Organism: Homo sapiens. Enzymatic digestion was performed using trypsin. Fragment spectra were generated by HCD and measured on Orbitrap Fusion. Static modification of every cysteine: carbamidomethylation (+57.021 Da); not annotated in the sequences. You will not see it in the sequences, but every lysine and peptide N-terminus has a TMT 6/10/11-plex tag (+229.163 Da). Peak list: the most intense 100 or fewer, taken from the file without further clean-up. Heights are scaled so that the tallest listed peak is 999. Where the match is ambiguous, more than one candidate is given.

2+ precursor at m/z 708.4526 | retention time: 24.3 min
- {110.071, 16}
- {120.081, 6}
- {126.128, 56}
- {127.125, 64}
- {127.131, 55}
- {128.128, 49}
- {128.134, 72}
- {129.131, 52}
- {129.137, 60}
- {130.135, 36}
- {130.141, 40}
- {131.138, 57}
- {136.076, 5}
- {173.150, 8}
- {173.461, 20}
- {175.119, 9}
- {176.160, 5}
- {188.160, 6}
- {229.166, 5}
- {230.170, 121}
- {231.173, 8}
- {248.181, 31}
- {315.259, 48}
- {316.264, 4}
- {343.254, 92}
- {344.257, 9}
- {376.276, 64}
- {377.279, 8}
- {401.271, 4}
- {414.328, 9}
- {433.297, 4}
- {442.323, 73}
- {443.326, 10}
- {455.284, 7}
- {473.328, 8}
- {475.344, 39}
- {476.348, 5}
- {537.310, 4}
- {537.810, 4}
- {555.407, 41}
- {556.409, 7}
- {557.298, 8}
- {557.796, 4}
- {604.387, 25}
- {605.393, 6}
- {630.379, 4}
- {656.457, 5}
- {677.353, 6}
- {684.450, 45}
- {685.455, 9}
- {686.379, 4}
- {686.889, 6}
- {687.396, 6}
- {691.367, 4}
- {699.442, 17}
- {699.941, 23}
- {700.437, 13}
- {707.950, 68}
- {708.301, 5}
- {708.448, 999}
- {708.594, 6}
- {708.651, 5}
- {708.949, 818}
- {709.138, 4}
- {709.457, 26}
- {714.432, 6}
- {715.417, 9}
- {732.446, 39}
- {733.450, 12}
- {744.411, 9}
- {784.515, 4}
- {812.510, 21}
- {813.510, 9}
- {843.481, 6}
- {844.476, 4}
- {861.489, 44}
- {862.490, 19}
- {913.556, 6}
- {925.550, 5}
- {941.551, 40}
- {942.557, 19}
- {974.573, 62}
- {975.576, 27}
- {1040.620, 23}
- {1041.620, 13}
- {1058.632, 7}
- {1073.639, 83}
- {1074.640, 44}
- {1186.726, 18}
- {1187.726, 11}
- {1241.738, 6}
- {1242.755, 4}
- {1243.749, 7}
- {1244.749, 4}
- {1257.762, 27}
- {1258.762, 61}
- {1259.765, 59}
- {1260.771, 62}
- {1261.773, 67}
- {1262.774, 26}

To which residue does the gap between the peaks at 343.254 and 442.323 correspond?
The interval measures 99.069 and matches valine (V), residue mass 99.068.

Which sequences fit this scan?
1) IVLEQEVK 0.90

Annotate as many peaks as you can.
{"376.276": "y1", "475.344": "y2", "604.387": "y3", "732.446": "y4", "861.489": "y5", "974.573": "y6", "1073.639": "y7", "343.254": "b1", "442.323": "b2", "555.407": "b3", "684.450": "b4", "812.510": "b5", "941.551": "b6", "1040.620": "b7", "714.432": "y4-H2O", "715.417": "y4-NH3", "843.481": "y5-H2O", "315.259": "a1", "414.328": "a2", "656.457": "a4", "784.515": "a5", "913.556": "a6", "699.442": "p-H2O^2", "699.941": "p-NH3^2", "708.448": "p^2", "230.170": "intact tag", "126.128": "tag reporter", "127.125": "tag reporter", "127.131": "tag reporter", "128.128": "tag reporter", "128.134": "tag reporter", "129.131": "tag reporter", "129.137": "tag reporter", "130.135": "tag reporter", "130.141": "tag reporter", "131.138": "tag reporter", "231.173": "intact tag iso1", "316.264": "a1 iso1", "344.257": "b1 iso1", "377.279": "y1 iso1", "443.326": "b2 iso1", "476.348": "y2 iso1", "556.409": "b3 iso1", "605.393": "y3 iso1", "685.455": "b4 iso1", "700.437": "p-NH3^2 iso1", "708.949": "p^2 iso1", "709.457": "p^2 iso2", "733.450": "y4 iso1", "813.510": "b5 iso1", "862.490": "y5 iso1", "942.557": "b6 iso1", "975.576": "y6 iso1", "1041.620": "b7 iso1", "1074.640": "y7 iso1"}